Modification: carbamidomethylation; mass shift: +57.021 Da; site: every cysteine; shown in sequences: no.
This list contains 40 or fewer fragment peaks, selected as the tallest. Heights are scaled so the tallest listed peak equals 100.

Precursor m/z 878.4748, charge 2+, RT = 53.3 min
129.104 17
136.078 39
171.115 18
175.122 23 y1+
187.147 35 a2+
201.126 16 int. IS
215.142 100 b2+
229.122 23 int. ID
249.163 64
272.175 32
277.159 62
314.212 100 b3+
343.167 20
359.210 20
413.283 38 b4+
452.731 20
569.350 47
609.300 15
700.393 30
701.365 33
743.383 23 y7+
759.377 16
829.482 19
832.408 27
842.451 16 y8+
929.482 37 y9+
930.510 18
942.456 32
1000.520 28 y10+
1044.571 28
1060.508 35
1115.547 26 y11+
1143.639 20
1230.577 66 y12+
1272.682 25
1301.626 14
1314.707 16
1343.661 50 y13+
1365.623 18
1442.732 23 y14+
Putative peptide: TLVVIDDASVN[-17.0265]AEISAR
Assignment confidence: 65%

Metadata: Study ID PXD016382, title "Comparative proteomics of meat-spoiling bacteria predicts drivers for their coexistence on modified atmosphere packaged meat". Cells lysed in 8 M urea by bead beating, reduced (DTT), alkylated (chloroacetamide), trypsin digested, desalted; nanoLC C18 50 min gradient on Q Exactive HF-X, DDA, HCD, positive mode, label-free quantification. Conditions of this sample: material: bacterial cells; medium: meat simulation medium; time: exponential growth phase. For digestion, trypsin was used. Run on Q Exactive HF-X, fragmented with HCD.